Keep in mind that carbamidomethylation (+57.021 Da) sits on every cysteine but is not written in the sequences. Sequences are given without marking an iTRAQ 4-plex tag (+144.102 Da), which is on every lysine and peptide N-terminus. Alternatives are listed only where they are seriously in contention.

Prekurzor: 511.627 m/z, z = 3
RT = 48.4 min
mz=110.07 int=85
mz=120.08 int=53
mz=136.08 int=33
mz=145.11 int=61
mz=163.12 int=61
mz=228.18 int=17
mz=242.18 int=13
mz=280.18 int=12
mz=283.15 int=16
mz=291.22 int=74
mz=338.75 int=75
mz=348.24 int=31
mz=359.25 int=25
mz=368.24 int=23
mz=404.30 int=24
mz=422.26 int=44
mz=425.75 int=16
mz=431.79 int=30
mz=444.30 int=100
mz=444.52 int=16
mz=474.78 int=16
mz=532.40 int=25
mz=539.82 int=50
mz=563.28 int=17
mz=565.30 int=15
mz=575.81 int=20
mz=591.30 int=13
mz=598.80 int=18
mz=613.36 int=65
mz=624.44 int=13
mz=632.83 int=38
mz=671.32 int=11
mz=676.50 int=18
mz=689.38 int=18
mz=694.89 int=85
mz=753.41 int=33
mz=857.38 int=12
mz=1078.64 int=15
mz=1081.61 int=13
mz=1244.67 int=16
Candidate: YFSEADKIK 99%
Mods: only the fixed ones | Formula: C63[13C]9H113N14[15N]3O19 | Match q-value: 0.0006 | Protein: Inosine-5'-monophosphate dehydrogenase 2 (IMPDH2, P12268) | Position in protein: 430-438 | Organism: Homo sapiens | Precursor neutral mass: 1531.859 Da
Fragment matches: Imm-F at 120.08, Imm-Y at 136.08, tag ion at 145.11, a1 at 280.18, y1 at 291.22, y3^2 at 338.75, y2 at 404.30, y5^2 at 431.79, y7^2 at 539.82, b7^2 at 565.30, y8^2 at 613.36, b4 at 671.32, y3 at 676.50, b6 at 857.38, y7 at 1078.64

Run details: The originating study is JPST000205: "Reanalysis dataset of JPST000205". In terms of species, the sample is from Homo sapiens. Sample conditions: strain: HCT116; material: cells; health: colorectal cancer; itraq mix: metastatic clone (116, 117) vs non-metastatic parent clone (114, 115). The sample was digested using trypsin. Source instrument: LTQ Orbitrap Velos.